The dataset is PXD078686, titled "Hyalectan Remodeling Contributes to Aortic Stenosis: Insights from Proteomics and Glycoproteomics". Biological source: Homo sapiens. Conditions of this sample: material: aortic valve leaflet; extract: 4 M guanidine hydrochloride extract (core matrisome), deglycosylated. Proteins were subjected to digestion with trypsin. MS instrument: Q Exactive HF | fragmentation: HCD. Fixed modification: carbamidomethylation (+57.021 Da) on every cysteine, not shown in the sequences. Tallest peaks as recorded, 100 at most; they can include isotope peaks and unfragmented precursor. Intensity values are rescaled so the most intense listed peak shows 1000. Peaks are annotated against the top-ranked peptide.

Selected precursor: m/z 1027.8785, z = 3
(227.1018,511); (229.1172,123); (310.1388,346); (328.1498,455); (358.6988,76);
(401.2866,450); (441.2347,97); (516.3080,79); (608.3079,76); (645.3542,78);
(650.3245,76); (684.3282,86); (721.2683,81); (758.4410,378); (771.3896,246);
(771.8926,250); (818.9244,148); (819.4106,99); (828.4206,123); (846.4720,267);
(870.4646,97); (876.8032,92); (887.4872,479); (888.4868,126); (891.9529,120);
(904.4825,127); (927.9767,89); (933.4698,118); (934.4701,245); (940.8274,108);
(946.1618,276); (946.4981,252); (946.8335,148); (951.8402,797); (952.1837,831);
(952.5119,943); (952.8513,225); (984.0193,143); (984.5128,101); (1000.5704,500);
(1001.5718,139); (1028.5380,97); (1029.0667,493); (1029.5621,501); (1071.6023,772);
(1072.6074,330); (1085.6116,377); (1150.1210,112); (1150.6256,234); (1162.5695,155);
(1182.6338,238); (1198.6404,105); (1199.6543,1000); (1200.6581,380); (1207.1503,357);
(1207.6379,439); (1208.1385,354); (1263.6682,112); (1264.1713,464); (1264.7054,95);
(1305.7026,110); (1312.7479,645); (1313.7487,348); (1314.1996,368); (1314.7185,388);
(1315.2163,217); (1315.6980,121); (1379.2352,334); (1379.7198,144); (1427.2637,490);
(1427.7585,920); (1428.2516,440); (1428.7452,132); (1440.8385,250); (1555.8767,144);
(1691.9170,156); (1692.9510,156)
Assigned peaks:
* 1199.6543 = y(10)
* 1427.7585 = y(24)++ isotope
* 951.8402 = y(24)+++
* 1071.6023 = y(9)
* 1312.7479 = y(11)
* 227.1018 = int. PE
* 1000.5704 = y(8)
* 1427.2637 = y(24)++
* 887.4872 = y(7)
* 328.1498 = int. PET
* 401.2866 = y(3)
* 1428.2516 = y(24)++ 2nd isotope
* 1200.6581 = y(10) isotope
* 758.4410 = y(6)
* 1085.6116 = y(18)++
* 1314.1996 = y(22)++
* 1207.1503 = y(20)++
* 1313.7487 = y(11) isotope
* 310.1388 = int. PET-H2O
* 1072.6074 = y(9) isotope
* 846.4720 = y(14)++
* 1440.8385 = y(12)
* 1182.6338 = y(10)-NH3
* 1150.6256 = y(19)++ isotope
* 1691.9170 = y(14)
* 1162.5695 = b(10)
* 1001.5718 = y(8) isotope
* 1428.7452 = y(24)++ 3rd isotope
* 888.4868 = y(7) isotope
* 229.1172 = b(2)
* 933.4698 = b(16)-NH3++
* 1150.1210 = y(19)++
* 1263.6682 = y(21)++
* 1305.7026 = y(22)-NH3++
* 1198.6404 = y(20)-NH3++
* 441.2347 = int. LPET
* 870.4646 = y(7)-NH3
* 516.3080 = y(4)
* 645.3542 = y(5)
Assignment: DLPETLNELHLDHNKIQAIELEDLLR - 99%
Mods: none
Calculated monoisotopic mass: 3080.6142 Da
Intensity explained: 59%
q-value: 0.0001
Protein: Biglycan (BGN, P21810)
Precursor neutral mass: 3080.614 Da